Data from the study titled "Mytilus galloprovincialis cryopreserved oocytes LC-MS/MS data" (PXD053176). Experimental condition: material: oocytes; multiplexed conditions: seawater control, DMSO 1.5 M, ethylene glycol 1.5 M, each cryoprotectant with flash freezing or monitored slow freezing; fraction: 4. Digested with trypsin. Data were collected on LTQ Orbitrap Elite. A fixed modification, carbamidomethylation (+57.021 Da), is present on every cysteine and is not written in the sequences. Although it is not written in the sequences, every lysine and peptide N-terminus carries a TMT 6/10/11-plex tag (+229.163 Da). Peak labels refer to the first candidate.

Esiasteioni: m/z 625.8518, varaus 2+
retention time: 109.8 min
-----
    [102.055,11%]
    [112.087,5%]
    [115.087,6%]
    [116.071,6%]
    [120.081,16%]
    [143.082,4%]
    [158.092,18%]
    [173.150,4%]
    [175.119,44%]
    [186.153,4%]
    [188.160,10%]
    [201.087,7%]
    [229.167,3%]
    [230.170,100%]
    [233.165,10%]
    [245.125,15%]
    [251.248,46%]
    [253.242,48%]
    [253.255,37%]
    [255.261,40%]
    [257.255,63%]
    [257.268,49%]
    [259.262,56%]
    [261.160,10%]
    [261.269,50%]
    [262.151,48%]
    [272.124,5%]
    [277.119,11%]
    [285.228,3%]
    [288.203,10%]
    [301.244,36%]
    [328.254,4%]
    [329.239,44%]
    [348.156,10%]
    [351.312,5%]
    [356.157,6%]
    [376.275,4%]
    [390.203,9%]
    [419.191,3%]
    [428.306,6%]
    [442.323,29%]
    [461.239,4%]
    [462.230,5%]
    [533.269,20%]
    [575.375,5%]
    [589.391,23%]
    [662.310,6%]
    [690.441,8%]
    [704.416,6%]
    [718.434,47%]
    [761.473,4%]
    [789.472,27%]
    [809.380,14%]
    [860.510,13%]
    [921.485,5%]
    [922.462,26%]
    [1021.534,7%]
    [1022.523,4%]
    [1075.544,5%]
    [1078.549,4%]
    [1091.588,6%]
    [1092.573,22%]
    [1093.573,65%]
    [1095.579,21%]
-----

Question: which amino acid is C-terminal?
Arginine, i.e. R.

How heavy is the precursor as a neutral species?
Computed: 1249.689 Da. Method: (m/z − 1.00728) × 2.

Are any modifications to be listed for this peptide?
No, none to report.

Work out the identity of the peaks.
m/z 175.119: y1 +R
m/z 262.151: y2 +S
m/z 462.230: y4 +AE
m/z 533.269: y5 +A
m/z 662.310: y6 +E
m/z 809.380: y7 +F
m/z 922.462: y8 +L
m/z 329.239: b1 +V
m/z 442.323: b2 +L
m/z 589.391: b3 +F
m/z 718.434: b4 +E
m/z 789.472: b5 +A
m/z 860.510: b6 +A
m/z 158.092: y1-NH3
m/z 245.125: y2-NH3
m/z 301.244: a1
m/z 690.441: a4
m/z 761.473: a5
m/z 272.124: int EAA
m/z 348.156: int FEA
m/z 390.203: int LFE
m/z 419.191: int FEAA
m/z 461.239: int LFEA
m/z 102.055: E immonium
m/z 112.087: R-NH3 immonium
m/z 120.081: F immonium
m/z 230.170: tag ion

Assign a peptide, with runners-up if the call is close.
1) VLFEAAESR 99%

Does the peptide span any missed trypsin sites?
No missed sites.

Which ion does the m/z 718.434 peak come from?
Assignment for m/z 718.434: b4, i.e. the first 4 residues (VLFE), charge 1+.

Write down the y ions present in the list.
y1, y2, y4, y5, y6, y7 and y8.

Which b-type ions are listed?
b1, b2, b3, b4, b5 and b6.